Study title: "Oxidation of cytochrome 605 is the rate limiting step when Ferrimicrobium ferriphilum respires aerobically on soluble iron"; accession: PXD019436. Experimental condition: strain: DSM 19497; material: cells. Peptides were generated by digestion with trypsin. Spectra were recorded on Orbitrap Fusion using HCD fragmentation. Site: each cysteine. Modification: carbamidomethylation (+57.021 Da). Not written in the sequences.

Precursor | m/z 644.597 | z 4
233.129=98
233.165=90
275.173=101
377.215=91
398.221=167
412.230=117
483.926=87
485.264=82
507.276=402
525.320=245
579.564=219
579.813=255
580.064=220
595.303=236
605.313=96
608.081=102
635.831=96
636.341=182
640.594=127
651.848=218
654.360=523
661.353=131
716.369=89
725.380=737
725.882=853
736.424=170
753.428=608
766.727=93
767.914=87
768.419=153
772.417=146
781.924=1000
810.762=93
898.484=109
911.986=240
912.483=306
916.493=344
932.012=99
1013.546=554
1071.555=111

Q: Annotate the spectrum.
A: y3 +GAK = 275.173; y4 +H = 412.230; y5 +L = 525.320; y6 +E = 654.360; y7 +V = 753.428; y7^2 = 377.215; y8 +Y = 916.493; y9 +P = 1013.546; y9^2 = 507.276; y17^2 = 932.012; y21^3 = 772.417; y21^4 = 579.564; b3 +FLH = 398.221; b10 = 1071.555; b12^2 +HL = 661.353; b13^2 +Q = 725.380; b13^3 = 483.926; b14^2 +I = 781.924; b16^2 +PY = 911.986; y6-H2O = 636.341; y8-H2O = 898.484; b13-H2O^2 = 716.369; a2 = 233.165; y21^4 iso1 = 579.813; y21^4 iso2 = 580.064; b13^2 iso1 = 725.882; b16^2 iso1 = 912.483

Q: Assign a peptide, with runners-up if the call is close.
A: FLHSDISSIAHLQIPYVELHGAK
Est. probability: 99%